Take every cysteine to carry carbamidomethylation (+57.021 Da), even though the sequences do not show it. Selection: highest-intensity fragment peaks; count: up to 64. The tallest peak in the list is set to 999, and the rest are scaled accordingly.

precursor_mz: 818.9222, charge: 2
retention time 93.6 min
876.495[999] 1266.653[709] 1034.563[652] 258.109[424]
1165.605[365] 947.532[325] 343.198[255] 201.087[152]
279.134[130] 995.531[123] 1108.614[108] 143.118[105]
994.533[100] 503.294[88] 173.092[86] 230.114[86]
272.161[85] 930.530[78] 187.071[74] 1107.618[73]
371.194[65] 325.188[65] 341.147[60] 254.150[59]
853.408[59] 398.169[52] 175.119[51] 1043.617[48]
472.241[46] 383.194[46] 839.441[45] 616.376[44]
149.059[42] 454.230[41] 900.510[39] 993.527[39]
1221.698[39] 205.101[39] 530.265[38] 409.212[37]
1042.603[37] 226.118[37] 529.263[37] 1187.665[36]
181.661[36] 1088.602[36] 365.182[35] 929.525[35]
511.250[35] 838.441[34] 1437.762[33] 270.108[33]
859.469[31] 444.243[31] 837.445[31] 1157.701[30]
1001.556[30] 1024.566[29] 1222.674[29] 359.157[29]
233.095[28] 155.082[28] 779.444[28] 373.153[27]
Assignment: AEGITMSAPYLSQLR, probability 99%
PTMs: none | Formula: C71H117N19O23S | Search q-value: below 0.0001 | Protein: Nucleoid-associated protein EspR (espR, P9WJB7) | Neutral mass: 1635.830 Da | Residues whose order the peaks leave open: A1-E2, S12-L14
Peak assignments: 173.09 = a2; 175.12 = y1; 187.07 = EG internal; 201.09 = b2; 205.10 = TM-CO internal; 230.11 = a3; 233.10 = TM internal; 254.15 = GIT-H2O internal; 258.11 = b3; 272.16 = GIT internal; 343.20 = a4; 371.19 = b4; 444.24 = a5; 454.23 = b5-H2O; 472.24 = b5; 503.29 = y4; 616.38 = y5; 779.44 = y6; 859.47 = y7-NH3; 876.50 = y7; 929.53 = y8-H2O; 947.53 = y8; 1034.56 = y9; 1165.61 = y10; 1266.65 = y11

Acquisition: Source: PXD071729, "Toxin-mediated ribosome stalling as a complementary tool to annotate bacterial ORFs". Source species: Mycobacterium tuberculosis H37Rv. The digestion used trypsin. The instrument in this experiment was Orbitrap Eclipse.